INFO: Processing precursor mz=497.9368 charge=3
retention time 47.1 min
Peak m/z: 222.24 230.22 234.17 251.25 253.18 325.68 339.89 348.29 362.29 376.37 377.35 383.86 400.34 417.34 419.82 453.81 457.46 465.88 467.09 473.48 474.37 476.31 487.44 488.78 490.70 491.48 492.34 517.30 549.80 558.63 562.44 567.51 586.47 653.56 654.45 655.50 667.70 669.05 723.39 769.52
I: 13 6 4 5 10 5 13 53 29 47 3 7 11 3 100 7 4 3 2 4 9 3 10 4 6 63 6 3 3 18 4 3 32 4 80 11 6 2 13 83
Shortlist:
* (tmt)-GIWHN(deam)YDK(tmt) (firm)
Modifications: a TMT 6/10/11-plex tag on the N-terminus, deamidation on N5 and a TMT 6/10/11-plex tag on K8
Theoretical neutral mass: 1490.7924 Da
Intensity explained: 75%
Bond coverage: 6 of 7
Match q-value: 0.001
From protein: Creatine kinase S-type, mitochondrial (Ckmt2, Q6P8J7)
Position in protein: 250-257
Precursor neutral mass: 1490.789 Da
Order taken from the database: G1-I2
Annotated peaks: 376.37 = y1, 491.48 = y2, 654.45 = y3, 769.52 = y4, 453.81 = y5^2, 400.34 = b2, 586.47 = b3, 723.39 = b4, 362.29 = b4^2, 419.82 = b5^2, 473.48 = y2-H2O, 474.37 = y2-NH3, 558.63 = b7^2 or a3, 377.35 = y1 iso1, 492.34 = y2 iso1, 655.50 = y3 iso1

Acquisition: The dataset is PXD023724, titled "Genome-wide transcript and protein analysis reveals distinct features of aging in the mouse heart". Sample organism: Mus musculus. Sample conditions: strain: Diversity Outbred; material: heart; mixed in run: 10 mice of ages 6, 12 and 18 months, both sexes. The peptides result from digestion with trypsin. Instrument = Orbitrap Fusion; fragmentation = CID. Fragment masses are of low resolution, good to about 0.5 m/z.